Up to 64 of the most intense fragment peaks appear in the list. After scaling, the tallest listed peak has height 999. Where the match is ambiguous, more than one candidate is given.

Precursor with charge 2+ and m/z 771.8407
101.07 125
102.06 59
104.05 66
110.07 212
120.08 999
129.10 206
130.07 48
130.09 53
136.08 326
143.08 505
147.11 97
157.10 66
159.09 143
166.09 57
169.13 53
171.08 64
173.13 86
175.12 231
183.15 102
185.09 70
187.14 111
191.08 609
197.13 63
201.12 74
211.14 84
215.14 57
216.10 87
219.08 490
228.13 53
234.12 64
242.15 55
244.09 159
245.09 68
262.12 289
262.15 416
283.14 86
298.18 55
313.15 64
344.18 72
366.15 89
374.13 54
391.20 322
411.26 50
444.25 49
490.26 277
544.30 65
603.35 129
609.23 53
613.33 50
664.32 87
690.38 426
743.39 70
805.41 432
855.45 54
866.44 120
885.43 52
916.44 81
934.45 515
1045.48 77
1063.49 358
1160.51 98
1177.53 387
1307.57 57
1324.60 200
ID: SMFNEEDSLVESR
Certainty: 99%
Modifications: none; Elemental formula: C63H99N17O26S; Precursor error: +0.0 ppm; Share of listed intensity explained: 66%; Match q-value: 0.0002; Protein's organism: Saccharomyces cerevisiae; Observed mass: 1541.667 Da
Ions assigned:
mz,ion
175.12,y1 +R
262.15,y2 +S
391.20,y3 +E
490.26,y4 +V
603.35,y5 +L
690.38,y6 +S
805.41,y7 +D
934.45,y8 +E
1063.49,y9 +E
1177.53,y10 +N
1324.60,y11 +F
219.08,b2 +SM
366.15,b3 +F
916.44,y8-18
1045.48,y9-18
1160.51,y10-17
1307.57,y11-17
191.08,a2
173.13,int. SL-28
201.12,int. SL
216.10,int. NE-28
234.12,int. FN-28
244.09,int. NE
262.12,int. FN
102.06,imm(E)
104.05,imm(M)
120.08,imm(F)

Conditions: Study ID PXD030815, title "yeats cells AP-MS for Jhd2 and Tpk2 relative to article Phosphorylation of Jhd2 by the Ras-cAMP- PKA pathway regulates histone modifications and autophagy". The analysed material came from Saccharomyces cerevisiae. The study asks how glucose availability, via the Ras-cAMP-PKA pathway, regulates histone H3K4 trimethylation through phosphorylation of the demethylase Jhd2 by the PKA subunit Tpk2. Affinity purification-mass spectrometry of tagged Jhd2 and Tpk2 from yeast was used to find interacting proteins and to map Jhd2 phosphorylation sites (S321, S340). Recorded for this sample: material: affinity-purified protein complexes from cell lysate; medium: YPD rich medium; time: grown to OD600 1.0; extract: anti-FLAG or IgG bead affinity purification, on-bead trypsin digest. The proteins had been digested by trypsin. The measurements used Q Exactive HF as the mass spectrometer and HCD for fragmentation.